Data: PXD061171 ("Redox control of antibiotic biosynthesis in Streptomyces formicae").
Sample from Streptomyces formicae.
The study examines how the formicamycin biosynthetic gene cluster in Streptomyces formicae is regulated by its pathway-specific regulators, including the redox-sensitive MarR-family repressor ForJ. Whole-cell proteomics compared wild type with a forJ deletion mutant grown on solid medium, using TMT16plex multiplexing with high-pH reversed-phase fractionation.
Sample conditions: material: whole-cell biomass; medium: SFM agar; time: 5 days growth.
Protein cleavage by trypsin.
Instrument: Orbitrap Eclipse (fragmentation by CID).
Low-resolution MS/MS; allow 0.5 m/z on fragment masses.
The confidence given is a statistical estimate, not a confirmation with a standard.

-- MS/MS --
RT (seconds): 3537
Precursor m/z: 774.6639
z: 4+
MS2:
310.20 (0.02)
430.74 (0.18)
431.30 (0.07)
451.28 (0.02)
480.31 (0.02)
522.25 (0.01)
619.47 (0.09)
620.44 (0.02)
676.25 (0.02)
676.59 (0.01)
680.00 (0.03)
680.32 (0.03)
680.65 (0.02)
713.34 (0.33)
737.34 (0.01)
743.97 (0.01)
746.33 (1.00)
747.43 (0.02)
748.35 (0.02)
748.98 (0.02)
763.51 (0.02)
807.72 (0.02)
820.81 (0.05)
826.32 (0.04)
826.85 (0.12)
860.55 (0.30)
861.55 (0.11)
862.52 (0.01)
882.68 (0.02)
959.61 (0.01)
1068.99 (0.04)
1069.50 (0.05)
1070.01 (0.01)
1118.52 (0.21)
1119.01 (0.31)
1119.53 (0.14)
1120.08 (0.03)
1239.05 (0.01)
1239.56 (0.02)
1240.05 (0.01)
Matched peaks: 430.74 y6++, 451.28 y1+, 480.31 y7++, 619.47 y3+, 620.44 y3+ isotope, 680.65 y11++, 713.34 b16+++, 746.33 b17+++, 826.85 b20+++, 860.55 y6+, 861.55 y6+ isotope, 1069.50 b16++, 1119.01 b17++, 1239.56 b20++
Suggested sequence: [TMTpro]-ATYEEEHRVPYGTEAVVPSGPAK[TMTpro]
P(correct): 0.90
Modifications: a TMTpro tag on the N-terminus and a TMTpro tag on K23
Calculated monoisotopic mass: 3094.6221 Da
Precursor error: +1.4 ppm
Bond coverage: 5 of 22
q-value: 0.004
From protein: Putative restriction endonuclease domain-containing protein (KY5_3333c, A0A291Q9G7)
Residues: 173-195
Organism: Streptomyces formicae
Measured neutral mass: 3094.626 Da
Order not shown by the fragments: A1-G12, T13-V16, P18-G20, P21-A22